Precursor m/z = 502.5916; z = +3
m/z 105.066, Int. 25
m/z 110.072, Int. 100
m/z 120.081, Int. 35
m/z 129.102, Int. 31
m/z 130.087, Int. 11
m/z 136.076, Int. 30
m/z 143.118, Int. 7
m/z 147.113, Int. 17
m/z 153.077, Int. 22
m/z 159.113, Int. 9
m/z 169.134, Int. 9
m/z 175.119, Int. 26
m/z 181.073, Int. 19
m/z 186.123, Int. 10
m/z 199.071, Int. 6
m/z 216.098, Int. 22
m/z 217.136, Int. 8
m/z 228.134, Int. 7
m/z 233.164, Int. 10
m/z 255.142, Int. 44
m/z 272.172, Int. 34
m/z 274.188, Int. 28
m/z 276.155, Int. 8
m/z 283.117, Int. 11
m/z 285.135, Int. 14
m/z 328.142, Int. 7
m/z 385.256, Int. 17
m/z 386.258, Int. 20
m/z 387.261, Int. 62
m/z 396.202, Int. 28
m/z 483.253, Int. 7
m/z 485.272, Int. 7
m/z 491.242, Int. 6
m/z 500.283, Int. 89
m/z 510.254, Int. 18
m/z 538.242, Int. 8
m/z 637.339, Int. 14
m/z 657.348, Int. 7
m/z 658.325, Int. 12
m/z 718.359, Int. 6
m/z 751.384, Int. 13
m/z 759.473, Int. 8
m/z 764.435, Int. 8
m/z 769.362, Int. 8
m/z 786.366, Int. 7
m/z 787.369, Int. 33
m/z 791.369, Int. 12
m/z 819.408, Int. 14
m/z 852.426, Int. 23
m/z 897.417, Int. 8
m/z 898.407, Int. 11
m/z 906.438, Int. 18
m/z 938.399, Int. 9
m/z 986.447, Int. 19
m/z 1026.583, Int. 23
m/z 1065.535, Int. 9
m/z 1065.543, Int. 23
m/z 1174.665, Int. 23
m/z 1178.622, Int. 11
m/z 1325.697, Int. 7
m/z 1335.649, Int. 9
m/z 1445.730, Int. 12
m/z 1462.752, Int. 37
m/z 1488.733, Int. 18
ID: (+43.01)-HFINVTNHPEVR
Certainty: 90%
Molecular formula: C66H100N22O19 | Calculated mass: 1504.7535 Da | Precursor mass error: -0.4 ppm | Share of listed intensity explained: 36% | Backbone bonds with an ion: 9 of 11 | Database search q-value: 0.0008 | From protein: Vitellogenin (NEMVEDRAFT_v1g205229, A7S177) | Observed mass: 1504.753 Da
Explained peaks: 175.12 is y1, 274.19 is y2, 500.28 is y4, 637.34 is y5, 751.38 is y6, 852.43 is y7, 1065.54 is y9, 1178.62 is y10, 1325.70 is y11, 181.07 is b1, 328.14 is b2, 483.25 is y4-NH3, 538.24 is b4-NH3, 153.08 is a1, 110.07 is Imm-H, 120.08 is Imm-F

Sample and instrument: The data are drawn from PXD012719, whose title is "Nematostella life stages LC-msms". Derived from Nematostella vectensis. Proteolytic enzyme: trypsin. Spectrometer: Q Exactive. Processing: isotope clusters collapsed and converted to charge 1; other peaks left as measured.